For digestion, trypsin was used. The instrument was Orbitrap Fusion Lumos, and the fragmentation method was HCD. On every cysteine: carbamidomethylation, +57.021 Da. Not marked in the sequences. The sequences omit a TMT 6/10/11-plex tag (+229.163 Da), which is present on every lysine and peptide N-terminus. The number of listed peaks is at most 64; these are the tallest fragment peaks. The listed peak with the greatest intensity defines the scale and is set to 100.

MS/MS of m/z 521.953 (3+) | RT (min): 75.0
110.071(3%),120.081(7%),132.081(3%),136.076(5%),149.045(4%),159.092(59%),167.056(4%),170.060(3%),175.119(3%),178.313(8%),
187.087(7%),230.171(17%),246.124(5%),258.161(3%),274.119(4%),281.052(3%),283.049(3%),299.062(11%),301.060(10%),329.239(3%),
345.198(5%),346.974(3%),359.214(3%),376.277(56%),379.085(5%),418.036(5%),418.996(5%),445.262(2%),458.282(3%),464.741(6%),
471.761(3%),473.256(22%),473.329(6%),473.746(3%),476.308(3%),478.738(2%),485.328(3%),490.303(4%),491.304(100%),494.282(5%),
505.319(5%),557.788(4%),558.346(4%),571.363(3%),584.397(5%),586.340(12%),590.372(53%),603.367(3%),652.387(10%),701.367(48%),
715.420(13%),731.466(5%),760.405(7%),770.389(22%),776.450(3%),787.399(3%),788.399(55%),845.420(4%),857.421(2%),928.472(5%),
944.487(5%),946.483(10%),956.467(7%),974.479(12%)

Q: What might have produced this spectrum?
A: DQLDSWVDK (confidence 99%)

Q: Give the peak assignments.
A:
- y(2)+, 491.30
- immonium W, 159.09
- y(1)+, 376.28
- b(5)+, 788.40
- y(3)+, 590.37
- b(4)+, 701.37
- b(2)+, 473.26
- b(5)-H2O+, 770.39
- intact tag, 230.17
- b(3)+, 586.34
- b(6)+, 974.48
- a(6)+, 946.48
- a(5)+, 760.41
- b(6)-H2O+, 956.47
- b(1)+, 345.20
- SW-CO internal, 246.12
- a(3)+, 558.35
- SW internal, 274.12
- y(4)+, 776.45
- a(2)+, 445.26

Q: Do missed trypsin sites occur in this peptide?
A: Zero.

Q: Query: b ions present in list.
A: b1, b2, b3, b4, b5 and b6.